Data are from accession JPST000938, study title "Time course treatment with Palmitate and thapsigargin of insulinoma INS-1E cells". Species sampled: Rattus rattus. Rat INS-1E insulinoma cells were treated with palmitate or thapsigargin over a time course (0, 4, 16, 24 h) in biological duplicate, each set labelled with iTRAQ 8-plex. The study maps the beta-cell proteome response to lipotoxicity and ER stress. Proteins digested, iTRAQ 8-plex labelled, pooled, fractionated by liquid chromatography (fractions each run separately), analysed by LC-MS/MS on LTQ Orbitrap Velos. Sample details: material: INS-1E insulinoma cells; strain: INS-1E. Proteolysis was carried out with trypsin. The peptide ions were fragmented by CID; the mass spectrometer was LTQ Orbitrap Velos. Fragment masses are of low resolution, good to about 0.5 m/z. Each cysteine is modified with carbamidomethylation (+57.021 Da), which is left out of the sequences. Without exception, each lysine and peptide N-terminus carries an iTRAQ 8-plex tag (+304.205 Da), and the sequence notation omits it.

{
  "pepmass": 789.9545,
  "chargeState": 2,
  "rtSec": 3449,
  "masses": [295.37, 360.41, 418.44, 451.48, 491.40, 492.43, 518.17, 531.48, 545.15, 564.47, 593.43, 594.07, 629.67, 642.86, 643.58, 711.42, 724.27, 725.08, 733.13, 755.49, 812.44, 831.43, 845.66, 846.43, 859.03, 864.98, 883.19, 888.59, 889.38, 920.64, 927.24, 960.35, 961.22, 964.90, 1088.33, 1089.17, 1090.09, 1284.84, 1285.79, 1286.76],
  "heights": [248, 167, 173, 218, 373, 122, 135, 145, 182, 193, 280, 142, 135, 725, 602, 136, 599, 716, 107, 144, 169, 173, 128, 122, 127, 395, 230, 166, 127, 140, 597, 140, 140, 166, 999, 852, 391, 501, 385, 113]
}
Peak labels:
- 295.37: y2 +YI
- 491.40: y4 +PV
- 418.44: b1 +L
- 531.48: b2 +L
- 831.43: b5 +TAQ
- 1284.84: b9
- 492.43: y4 isotope
- 1285.79: b9 isotope
Ranking:
- LLTAQEQPVYI (99%)
PTMs: only the fixed ones
Theoretical neutral mass: 1577.8972 Da
Intensity explained: 18%
Bonds covered: 5 of 10
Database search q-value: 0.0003
Source protein: Amyloid-beta A4 precursor protein-binding family A member 1 (Apba1, O35430)
Protein positions: 829-839
Neutral mass: 1577.894 Da
Stretches of unproven order: T3-Q5, E6-Q7, P8-V9, Y10-I11